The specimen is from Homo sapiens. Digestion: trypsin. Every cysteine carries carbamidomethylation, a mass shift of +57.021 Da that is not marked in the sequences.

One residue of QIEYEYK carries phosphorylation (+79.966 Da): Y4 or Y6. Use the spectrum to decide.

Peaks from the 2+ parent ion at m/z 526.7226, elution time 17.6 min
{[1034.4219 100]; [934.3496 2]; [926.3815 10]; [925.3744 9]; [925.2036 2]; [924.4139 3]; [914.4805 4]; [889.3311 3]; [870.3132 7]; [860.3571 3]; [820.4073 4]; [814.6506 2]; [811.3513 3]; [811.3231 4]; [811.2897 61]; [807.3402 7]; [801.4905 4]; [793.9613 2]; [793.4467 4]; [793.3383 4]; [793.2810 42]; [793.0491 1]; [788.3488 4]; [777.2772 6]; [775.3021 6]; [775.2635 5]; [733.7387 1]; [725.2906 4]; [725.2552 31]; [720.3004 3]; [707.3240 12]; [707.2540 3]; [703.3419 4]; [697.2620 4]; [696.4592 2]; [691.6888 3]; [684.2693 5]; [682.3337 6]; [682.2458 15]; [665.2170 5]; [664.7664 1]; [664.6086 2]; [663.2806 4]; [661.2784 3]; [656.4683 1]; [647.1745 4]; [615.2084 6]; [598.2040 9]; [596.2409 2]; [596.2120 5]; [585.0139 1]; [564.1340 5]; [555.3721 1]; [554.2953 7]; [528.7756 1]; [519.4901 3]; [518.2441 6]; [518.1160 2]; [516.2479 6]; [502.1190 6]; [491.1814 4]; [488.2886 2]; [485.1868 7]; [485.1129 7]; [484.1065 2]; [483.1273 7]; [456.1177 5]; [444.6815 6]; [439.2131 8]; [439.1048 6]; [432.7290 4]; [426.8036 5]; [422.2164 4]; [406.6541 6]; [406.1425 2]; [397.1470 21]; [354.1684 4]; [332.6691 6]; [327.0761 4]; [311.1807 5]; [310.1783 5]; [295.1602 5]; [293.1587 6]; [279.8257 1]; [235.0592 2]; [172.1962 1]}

The site that agrees with y2+ at 310.1783 and y3+ at 439.2131 is Y4 and not Y6. Position of the modification: Y4. Written out: QIEY[+79.9663]EYK.

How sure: 98%
Peak annotations: 310.18 y2+ | 354.17 b3-NH3+ | 397.15 y5-H2O++ | 406.14 y5++ | 439.21 y3+ | 484.11 internal-EY[+79.9663]E-H2O | 502.12 internal-EY[+79.9663]E | 596.21 b4-H2O+ | 615.21 internal-IEY[+79.9663]E | 665.22 y4-NH3+ | 682.25 y4+ | 725.26 b5-H2O+ | 793.28 y5-H2O+ | 811.29 y5+